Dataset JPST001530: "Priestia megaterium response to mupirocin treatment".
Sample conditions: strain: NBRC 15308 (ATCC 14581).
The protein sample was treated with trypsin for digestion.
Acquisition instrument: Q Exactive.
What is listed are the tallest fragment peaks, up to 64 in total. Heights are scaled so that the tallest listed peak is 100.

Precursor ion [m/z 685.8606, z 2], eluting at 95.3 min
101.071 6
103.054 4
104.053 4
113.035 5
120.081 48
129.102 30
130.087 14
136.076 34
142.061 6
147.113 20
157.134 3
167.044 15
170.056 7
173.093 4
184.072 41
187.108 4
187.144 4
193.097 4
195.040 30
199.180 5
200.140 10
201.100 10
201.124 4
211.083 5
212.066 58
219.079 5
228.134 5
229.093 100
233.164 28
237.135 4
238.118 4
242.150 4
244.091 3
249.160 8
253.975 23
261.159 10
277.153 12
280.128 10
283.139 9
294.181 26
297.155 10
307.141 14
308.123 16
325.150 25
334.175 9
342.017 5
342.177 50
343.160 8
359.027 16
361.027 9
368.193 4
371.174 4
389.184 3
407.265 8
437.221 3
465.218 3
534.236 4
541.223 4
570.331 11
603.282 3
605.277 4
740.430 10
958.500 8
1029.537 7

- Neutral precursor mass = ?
  A neutral mass of 1369.707 Da follows from (m/z − 1.00728) × 2.

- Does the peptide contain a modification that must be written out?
  Negative.

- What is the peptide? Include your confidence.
  NNLASMGIYIFK
Estimated confidence: 0.99

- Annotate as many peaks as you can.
  147.113  y1+
294.181  y2+
407.265  y3+
570.331  y4+
740.430  y6+
958.500  y8+
1029.537  y9+
229.093  b2+
342.177  b3+
129.102  y1-H2O+
130.087  y1-NH3+
277.153  y2-NH3+
211.083  b2-H2O+
212.066  b2-NH3+
325.150  b3-NH3+
201.100  a2+
200.140  int(NL-CO)
219.079  int(SM)
228.134  int(NL)
233.164  int(IF-CO)
261.159  int(IF)
334.175  int(GIY)
389.184  int(SMGI)
465.218  int(MGIY)
104.053  immonium M
120.081  immonium F
136.076  immonium Y

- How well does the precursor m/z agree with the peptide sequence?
  Error +0.2 ppm vs. calculated m/z 685.8605.